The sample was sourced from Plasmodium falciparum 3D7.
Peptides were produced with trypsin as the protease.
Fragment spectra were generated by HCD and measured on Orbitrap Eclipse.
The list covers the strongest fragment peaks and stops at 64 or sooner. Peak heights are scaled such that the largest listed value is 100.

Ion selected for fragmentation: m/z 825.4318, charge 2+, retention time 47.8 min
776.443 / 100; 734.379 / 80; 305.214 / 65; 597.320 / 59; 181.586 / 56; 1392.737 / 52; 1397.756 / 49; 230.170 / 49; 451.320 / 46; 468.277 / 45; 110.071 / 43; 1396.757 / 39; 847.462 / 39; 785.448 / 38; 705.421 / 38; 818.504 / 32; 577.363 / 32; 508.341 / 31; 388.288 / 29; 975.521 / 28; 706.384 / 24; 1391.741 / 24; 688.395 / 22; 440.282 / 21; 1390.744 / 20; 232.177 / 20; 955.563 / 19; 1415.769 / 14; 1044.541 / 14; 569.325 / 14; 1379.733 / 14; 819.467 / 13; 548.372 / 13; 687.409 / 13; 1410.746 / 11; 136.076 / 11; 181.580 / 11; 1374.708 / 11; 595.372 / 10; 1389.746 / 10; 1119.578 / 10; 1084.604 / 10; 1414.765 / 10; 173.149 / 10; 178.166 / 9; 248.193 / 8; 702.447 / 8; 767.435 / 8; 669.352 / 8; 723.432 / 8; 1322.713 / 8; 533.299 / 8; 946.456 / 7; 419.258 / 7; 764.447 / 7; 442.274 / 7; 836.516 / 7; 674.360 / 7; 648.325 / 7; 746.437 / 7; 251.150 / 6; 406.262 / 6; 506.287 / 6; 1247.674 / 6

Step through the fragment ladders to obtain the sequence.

The precursor m/z of 825.4318 at charge 2+ translates to a neutral mass of 1648.849 Da.

b ions in order from the N-terminus, measured from a proton (1.007):
b1 468.277: +467.270 = Y with the terminal +304.21
b2 597.320: +129.043 = E
b3 734.379: +137.059 = H
b4 847.462: +113.083 = L/I
b5 975.521: +128.059 = Q
Last b ion to whole peptide (MH+, less water): 656.32 = an unread stretch

The steps fix [TMTpro]-YEHLQ[656.32], where a mass stands for residues that they leave open. Leu and Ile weigh the same, so both are written L.

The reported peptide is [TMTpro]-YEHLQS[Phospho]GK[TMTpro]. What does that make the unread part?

S[Phospho]GK[TMTpro] accounts for the 656.32 gap (calc. 656.322).
The peptide's calculated mass is 1648.847 Da.

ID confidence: near certain, 99%
Fragment ions: {"451.320": "y1", "508.341": "y2", "468.277": "b1", "597.320": "b2", "734.379": "b3", "847.462": "b4", "975.521": "b5", "577.363": "y3-98", "705.421": "y4-98", "818.504": "y5-98", "955.563": "y6-98", "1084.604": "y7-98", "1044.541": "b6-98", "440.282": "a1", "569.325": "a2", "706.384": "a3", "819.467": "a4", "776.443": "parent-98^2", "251.150": "internal HL", "110.071": "H immonium", "136.076": "Y immonium", "305.214": "cleaved tag"}